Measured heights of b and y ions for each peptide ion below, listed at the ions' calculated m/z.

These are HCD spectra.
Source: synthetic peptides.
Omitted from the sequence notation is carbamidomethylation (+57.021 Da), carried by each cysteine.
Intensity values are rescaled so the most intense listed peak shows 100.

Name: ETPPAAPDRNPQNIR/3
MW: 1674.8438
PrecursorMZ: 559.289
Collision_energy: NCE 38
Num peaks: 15
175.119 27 y1
231.098 4 b2
288.203 1 y2
314.182 2 y5++
402.246 1 y3
449.254 19 y7++
506.768 2 y8++
555.294 26 y9++
590.813 22 y10++
626.331 42 y11++
627.357 9 y5
637.810 2 b12++
674.858 100 y12++
723.384 31 y13++
741.400 2 y6

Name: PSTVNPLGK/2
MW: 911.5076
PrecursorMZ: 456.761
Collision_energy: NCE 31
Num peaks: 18
147.113 13 y1
185.092 37 b2
204.134 43 y2
286.140 10 b3
314.195 2 y6++
317.218 5 y3
364.719 1 y7++
385.208 5 b4
408.235 1 y8++
414.271 61 y4
499.251 31 b5
528.314 32 y5
596.304 5 b6
627.382 21 y6
709.388 3 b7
728.430 59 y7
766.409 2 b8
815.462 100 y8

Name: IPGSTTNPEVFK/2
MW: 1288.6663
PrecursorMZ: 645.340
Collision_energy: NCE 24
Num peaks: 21
147.113 2 y1
211.144 3 b2
268.166 1 b3
294.181 4 y2
355.198 1 b4
393.250 1 y3
456.245 1 b5
540.272 1 y10++
557.293 1 b6
588.798 100 y11++
619.345 3 y5
671.336 1 b7
733.388 2 y6
834.436 2 y7
897.431 2 b9
935.483 3 y8
996.500 3 b10
1022.515 2 y9
1079.537 9 y10
1143.568 1 b11
1176.589 3 y11